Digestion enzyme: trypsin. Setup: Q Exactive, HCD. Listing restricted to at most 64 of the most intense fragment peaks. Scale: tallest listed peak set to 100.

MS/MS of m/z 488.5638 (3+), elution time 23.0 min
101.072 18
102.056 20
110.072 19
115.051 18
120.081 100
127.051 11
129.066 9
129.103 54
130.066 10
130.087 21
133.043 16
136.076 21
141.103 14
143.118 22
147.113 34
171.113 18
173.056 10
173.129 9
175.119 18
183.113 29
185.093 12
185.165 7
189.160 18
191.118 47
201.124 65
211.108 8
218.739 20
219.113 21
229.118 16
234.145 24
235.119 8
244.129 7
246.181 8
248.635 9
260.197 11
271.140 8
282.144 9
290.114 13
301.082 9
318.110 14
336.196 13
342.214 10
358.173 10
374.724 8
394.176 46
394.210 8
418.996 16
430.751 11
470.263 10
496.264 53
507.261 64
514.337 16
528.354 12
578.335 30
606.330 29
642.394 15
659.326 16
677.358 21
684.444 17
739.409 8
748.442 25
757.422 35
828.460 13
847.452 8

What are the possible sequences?
GDK(gg)DEQAVLC(cam)SK
Confidence: near certain, 99%
Competing matches: none

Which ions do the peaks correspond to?
147.113: y_1+
234.145: y_2+
394.176: y_3+
507.261: y_4+
606.330: y_5+
173.056: b_2+
129.103: y_1-H2O+
130.087: y_1-NH3+
394.210: y_7-H2O++
101.072: imm(Q)
102.056: imm(E)
133.043: imm(C(cam))

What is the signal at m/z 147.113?
What appears at m/z 147.113 is y_1+, namely the last residue (K), charge 1+.

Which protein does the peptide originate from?
Sister chromatid cohesion protein DCC1 (DSCC1, Q9BVC3), residues 66 to 77.

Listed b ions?
b2.

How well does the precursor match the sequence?
Calculation gives m/z 488.5647, hence an error of -1.8 ppm.